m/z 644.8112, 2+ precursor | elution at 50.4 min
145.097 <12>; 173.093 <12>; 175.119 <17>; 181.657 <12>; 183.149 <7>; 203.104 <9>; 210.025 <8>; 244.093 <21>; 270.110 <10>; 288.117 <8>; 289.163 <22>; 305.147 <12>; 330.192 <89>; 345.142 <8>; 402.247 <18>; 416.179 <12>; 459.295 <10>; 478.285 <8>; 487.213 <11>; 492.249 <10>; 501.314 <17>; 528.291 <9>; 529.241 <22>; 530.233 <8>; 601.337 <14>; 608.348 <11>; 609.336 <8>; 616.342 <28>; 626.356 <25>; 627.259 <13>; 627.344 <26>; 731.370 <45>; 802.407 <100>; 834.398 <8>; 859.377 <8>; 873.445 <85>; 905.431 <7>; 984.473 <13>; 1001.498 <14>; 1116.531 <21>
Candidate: ATDQAADDVLGGR
How sure: 0.99
Mods: none; Elemental formula: C51H85N17O22; Matched intensity: 61%; Backbone bonds with an ion: 10 of 12; Observed mass: 1287.608 Da
Peaks accounted for:
145.097 a2
173.093 b2
175.119 y1
244.093 int(DQ)
270.110 b3-H2O
288.117 b3
289.163 y3
345.142 int(TDQ)
402.247 y4
416.179 b4
487.213 b5
492.249 y10-H2O++
501.314 y5
616.342 y6
731.370 y7
802.407 y8
873.445 y9
984.473 y10-NH3
1001.498 y10
1116.531 y11

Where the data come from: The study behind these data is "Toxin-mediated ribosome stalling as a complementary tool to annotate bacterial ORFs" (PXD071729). Sample: Mycobacterium tuberculosis H37Rv. Proteins were proteolysed with trypsin. Tandem mass spectra were obtained on Orbitrap Eclipse.